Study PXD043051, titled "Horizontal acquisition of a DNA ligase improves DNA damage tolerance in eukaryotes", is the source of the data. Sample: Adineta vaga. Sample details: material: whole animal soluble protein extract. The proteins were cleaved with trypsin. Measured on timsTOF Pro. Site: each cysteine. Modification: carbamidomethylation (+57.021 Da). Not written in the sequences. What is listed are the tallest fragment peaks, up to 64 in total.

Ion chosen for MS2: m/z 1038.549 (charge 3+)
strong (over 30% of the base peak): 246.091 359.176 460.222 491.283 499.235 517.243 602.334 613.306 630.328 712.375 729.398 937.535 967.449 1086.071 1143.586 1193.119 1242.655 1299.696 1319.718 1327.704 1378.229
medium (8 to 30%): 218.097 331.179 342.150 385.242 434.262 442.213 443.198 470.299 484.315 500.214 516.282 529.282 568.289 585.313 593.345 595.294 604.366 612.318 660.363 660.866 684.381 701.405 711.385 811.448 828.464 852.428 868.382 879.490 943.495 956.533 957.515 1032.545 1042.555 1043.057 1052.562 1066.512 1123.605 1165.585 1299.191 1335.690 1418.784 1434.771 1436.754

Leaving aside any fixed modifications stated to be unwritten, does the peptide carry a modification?
None.

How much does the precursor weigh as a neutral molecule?
3112.625 Da, calculated as (m/z − 1.00728) × 3.

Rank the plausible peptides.
NMLTGLVVDSGDGVTHVVPVADGYLIGSSIK [0.99]

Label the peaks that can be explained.
434.262: y4 | 491.283: y5 | 604.366: y6 | 937.535: y9 | 1052.562: y10 | 1123.605: y11 | 1319.718: y13 | 660.363: y13++ | 1418.784: y14 | 956.533: y19++ | 1042.555: y21++ | 1086.071: y22++ | 1143.586: y23++ | 1193.119: y24++ | 1242.655: y25++ | 1299.191: y26++ | 1327.704: y27++ | 1378.229: y28++ | 1434.771: y29++ | 246.091: b2 | 359.176: b3 | 460.222: b4 | 517.243: b5 | 630.328: b6 | 729.398: b7 | 828.464: b8 | 943.495: b9 | 342.150: b3-NH3 | 442.213: b4-H2O | 443.198: b4-NH3 | 499.235: b5-H2O | 500.214: b5-NH3 | 612.318: b6-H2O | 613.306: b6-NH3 | 711.385: b7-H2O | 712.375: b7-NH3 | 218.097: a2 | 331.179: a3 | 602.334: a6 | 701.405: a7 | 1032.545: parent-H2O+++ | 385.242: internal LTGL | 660.866: y13++ isotope | 1043.057: y21++ isotope | 1299.696: y26++ isotope

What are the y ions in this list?
y4, y5, y6, y9, y10, y11, y13, y14, y19, y21, y22, y23, y24, y25, y26, y27, y28 and y29.

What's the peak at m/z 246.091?
You are looking at b2 at m/z 246.091, which corresponds to the first 2 residues (NM), charge 1+.

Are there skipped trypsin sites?
There are none.